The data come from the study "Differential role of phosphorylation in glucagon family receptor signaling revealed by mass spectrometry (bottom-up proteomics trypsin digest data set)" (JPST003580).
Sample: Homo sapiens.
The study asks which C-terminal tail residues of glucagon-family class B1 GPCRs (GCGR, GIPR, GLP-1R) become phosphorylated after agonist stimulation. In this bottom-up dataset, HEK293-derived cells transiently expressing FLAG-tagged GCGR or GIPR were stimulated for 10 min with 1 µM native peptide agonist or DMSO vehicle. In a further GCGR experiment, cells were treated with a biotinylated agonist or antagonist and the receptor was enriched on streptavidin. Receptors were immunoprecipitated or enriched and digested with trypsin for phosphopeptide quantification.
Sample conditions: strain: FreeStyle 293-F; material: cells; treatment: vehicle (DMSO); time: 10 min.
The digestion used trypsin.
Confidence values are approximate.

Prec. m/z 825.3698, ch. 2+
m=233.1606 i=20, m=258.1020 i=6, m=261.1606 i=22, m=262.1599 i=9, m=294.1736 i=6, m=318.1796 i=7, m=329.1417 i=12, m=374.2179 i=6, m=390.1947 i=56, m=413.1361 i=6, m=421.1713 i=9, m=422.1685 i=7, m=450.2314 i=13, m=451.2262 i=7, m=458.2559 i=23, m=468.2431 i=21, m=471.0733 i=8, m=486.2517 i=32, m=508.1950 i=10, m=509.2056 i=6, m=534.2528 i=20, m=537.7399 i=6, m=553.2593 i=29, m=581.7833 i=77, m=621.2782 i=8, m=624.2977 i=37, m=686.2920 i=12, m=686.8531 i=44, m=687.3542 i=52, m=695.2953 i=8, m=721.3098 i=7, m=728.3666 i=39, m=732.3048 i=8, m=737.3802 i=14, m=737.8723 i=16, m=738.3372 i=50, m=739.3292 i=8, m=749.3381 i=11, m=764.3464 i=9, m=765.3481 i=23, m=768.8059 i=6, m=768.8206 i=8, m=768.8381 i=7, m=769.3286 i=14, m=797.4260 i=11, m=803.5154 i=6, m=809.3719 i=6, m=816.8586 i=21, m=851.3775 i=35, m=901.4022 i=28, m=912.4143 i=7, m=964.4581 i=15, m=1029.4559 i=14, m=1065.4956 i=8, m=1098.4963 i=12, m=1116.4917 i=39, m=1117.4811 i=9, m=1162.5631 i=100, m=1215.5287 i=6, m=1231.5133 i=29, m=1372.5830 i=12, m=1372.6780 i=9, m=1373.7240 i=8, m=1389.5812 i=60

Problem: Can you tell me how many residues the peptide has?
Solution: Residues: 14.

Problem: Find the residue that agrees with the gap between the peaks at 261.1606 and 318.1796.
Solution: Spacing 57.0190 -> glycine (G), residue mass 57.0215.

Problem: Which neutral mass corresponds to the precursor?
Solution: 1648.725 Da, obtained as 2 × (m/z − 1.00728).

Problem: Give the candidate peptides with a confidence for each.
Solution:
- IFGTDSQYNAYNEK (confident)

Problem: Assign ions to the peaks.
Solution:
a2: 233.1606
b2: 261.1606
b3: 318.1796
y3: 390.1947
int FGTD: 421.1713
b5: 534.2528
y4: 553.2593
b6: 621.2782
y5: 624.2977
y12-H2O++: 686.2920
y12++: 695.2953
y6-NH3: 721.3098
b7-NH3: 732.3048
y6: 738.3372
b7: 749.3381
y13++: 768.8381
precursor-NH3++: 816.8586
y7: 901.4022
b8: 912.4143
y8: 1029.4559
y9: 1116.4917
y10: 1231.5133
y12: 1389.5812
Apparently also in the isolation window: SSTPLPTISSSAENTR, charge 2, m/z 824.41; its peaks: b5 486.2517, y7 764.3464, y8 851.3775, y9 964.4581, y11 1162.5631